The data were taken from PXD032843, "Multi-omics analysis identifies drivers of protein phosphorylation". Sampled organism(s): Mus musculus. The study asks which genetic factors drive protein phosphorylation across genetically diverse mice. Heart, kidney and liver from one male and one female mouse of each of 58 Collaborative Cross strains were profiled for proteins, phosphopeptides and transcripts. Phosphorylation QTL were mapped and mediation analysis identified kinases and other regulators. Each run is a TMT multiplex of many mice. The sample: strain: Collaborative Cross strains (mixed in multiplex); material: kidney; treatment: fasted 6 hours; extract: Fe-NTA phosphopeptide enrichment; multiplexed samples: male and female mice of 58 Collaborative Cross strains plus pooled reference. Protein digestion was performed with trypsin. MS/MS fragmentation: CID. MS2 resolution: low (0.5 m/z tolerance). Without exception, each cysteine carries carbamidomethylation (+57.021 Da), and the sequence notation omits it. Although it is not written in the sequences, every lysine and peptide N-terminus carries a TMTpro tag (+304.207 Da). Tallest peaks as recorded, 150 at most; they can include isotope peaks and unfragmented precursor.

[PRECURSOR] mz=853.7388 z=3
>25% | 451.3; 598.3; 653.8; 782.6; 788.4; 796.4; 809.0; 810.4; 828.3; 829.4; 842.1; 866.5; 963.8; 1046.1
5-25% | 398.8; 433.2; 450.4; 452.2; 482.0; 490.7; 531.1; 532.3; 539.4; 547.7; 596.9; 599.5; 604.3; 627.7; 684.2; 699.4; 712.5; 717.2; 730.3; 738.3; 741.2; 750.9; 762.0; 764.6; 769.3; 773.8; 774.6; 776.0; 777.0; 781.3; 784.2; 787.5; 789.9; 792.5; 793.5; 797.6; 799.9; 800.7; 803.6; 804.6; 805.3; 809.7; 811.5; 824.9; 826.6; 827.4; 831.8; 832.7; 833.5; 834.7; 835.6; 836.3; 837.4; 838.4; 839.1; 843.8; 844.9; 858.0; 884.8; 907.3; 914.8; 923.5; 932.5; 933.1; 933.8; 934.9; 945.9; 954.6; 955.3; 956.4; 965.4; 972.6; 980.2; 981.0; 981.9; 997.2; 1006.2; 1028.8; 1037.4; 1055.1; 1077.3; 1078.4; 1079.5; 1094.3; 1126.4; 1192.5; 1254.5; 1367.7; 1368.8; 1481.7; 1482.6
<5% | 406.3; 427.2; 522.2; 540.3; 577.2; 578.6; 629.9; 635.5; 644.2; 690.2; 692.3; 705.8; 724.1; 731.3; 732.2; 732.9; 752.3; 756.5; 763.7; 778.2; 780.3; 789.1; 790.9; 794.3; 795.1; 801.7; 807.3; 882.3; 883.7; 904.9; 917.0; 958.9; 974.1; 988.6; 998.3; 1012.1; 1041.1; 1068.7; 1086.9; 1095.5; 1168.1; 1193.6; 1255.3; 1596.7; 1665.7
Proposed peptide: TGS(ph)PTPSNQLNDS(ph)PTFK (95%)
PTMs: phosphorylation on S3 and phosphorylation on S13
Molecular formula: C92[13C]14H171N23[15N]4O41P2
Mass error: -0.2 ppm
Matched intensity: 41%
Backbone bonds with an ion: 13 of 16
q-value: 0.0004
Annotation: 398.8 = y4(2+) | 406.3 = b1 | 451.3 = y1 | 452.2 = y1 13C | 532.3 = b3-H3PO4 | 547.7 = y7-H3PO4(2+) | 596.9 = y7(2+) | 598.3 = y2 | 599.5 = y2 13C | 604.3 = y8-H3PO4(2+) | 684.2 = b10(2+) | 692.3 = b11-H3PO4(2+) | 699.4 = y3 | 717.2 = y9(2+) | 730.3 = b5-H3PO4 | 731.3 = b5-H3PO4 13C | 741.2 = b11(2+) | 774.6 = y10(2+) | 789.9 = b12-H2O(2+) | 796.4 = y4 | 809.0 = y11-H2O(2+) | 810.4 = b5-H2O | 811.5 = b5-H2O 13C | 828.3 = b5 | 833.5 = b13-H3PO4(2+) | 866.5 = y12(2+) | 907.3 = b6-H2O | 956.4 = y14-H2O(2+) | 965.4 = y14(2+) | 972.6 = b15-H2O(2+) | 1046.1 = b16-H2O(2+) | 1055.1 = b16(2+) | 1078.4 = y6 | 1079.5 = y6 13C | 1126.4 = b8 | 1192.5 = y7 | 1193.6 = y7 13C | 1254.5 = b9 | 1255.3 = b9 13C | 1367.7 = b10 | 1368.8 = b10 13C | 1481.7 = b11 | 1482.6 = b11 13C | 1596.7 = b12 | 1665.7 = b13-H3PO4